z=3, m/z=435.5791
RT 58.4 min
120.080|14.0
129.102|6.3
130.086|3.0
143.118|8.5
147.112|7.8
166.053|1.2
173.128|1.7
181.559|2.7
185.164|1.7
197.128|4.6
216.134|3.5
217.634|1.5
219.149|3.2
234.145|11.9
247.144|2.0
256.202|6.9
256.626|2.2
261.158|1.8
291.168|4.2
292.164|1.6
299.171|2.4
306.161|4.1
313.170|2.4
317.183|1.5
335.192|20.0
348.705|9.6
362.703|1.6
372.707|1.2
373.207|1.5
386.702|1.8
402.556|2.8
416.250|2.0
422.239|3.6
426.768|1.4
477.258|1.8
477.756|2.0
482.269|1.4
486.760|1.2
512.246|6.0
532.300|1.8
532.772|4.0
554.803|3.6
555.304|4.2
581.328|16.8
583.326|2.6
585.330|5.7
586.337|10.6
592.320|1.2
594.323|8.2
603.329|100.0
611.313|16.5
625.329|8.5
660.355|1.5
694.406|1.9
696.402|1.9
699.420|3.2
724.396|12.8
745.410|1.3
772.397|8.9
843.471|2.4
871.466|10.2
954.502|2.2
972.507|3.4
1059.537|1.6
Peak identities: y1 +K 147.11; y2 +S 234.15; y3 +T 335.19; y4^2 +V 217.63; y5 +F 581.33; y5^2 291.17; y6 +L 694.41; y9^2 +REE 554.80; y10^2 +P 603.33; y10^3 402.56; b2 +VP 197.13; b4 +RE 482.27; b5 +E 611.31; b5^2 306.16; b6 +L 724.40; b6^2 362.70; b7 +F 871.47; y1-H2O 129.10; y1-NH3 130.09; y2-H2O 216.13; y3-H2O 317.18; y4-H2O 416.25; y10-H2O^2 594.32; b8-NH3^2 477.26; a6 696.40; a7 843.47; int FV-CO 219.15; int FV 247.14; int LF 261.16; int PREE 512.25; int PREEL 625.33; int PREELF 772.40; Imm-F 120.08; b8-NH3^2 isotope 477.76; y9^2 isotope 555.30
Candidate: VPREELFVTSK (99%)
Formula: C59H97N15O18
Calculated mass: 1303.7136 Da
Precursor mass error: +1.4 ppm
Share of listed intensity explained: 77%
Specificity: one end was not made by the enzyme

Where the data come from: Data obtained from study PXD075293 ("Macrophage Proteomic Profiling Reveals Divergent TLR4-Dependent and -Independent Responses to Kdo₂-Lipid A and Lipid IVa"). The sample was prepared from Mus musculus. Sample conditions: strain: immortalized bone-marrow-derived macrophages (iBMDM); material: cells; genotype: wild type; treatment: Pam3CSK4 priming then transfected Kdo2-lipid A (double stimulation); time: 6 h priming then 24 h transfection. The peptides come from proteins digested with trypsin. MS instrument: LTQ Orbitrap Elite | fragmentation: HCD.